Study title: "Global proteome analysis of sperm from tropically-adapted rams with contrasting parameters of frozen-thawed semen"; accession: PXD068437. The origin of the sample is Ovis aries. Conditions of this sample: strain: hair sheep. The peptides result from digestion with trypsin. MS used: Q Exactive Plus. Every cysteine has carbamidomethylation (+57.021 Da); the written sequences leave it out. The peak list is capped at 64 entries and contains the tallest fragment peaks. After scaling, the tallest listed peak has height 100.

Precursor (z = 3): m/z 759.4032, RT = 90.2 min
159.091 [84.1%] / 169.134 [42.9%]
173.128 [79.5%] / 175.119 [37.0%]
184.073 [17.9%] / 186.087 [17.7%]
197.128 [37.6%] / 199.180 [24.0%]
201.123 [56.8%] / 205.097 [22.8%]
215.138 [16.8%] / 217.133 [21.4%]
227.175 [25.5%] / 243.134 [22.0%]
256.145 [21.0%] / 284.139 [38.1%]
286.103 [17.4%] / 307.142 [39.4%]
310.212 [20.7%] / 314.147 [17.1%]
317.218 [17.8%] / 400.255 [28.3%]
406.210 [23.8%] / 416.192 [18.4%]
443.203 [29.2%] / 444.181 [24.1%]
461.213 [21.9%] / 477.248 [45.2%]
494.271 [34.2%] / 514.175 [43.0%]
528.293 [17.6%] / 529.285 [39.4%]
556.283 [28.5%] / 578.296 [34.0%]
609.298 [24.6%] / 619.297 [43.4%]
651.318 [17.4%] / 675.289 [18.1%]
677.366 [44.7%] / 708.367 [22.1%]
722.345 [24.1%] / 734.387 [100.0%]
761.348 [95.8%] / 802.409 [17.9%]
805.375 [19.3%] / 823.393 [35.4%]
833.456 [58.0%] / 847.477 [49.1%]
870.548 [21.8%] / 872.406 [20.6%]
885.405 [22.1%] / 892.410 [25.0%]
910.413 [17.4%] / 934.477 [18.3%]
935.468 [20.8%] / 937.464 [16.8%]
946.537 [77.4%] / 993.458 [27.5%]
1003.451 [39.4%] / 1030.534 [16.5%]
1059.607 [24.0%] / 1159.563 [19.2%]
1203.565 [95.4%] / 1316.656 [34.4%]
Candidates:
  TVMVGDRLDTDILLGVTCGLK - very likely
Mods: only the fixed ones; Molecular formula: C97H170N26O32S2; Calculated monoisotopic mass: 2275.1916 Da; Share of listed intensity explained: 26%; Observed mass: 2275.188 Da
Interpreted peaks:
ion	m/z
a2	173.128
b2	201.123
y3	317.218
y4	477.248
y5	578.296
y6	677.366
y7	734.387
y8	847.477
b11	1203.565
b12	1316.656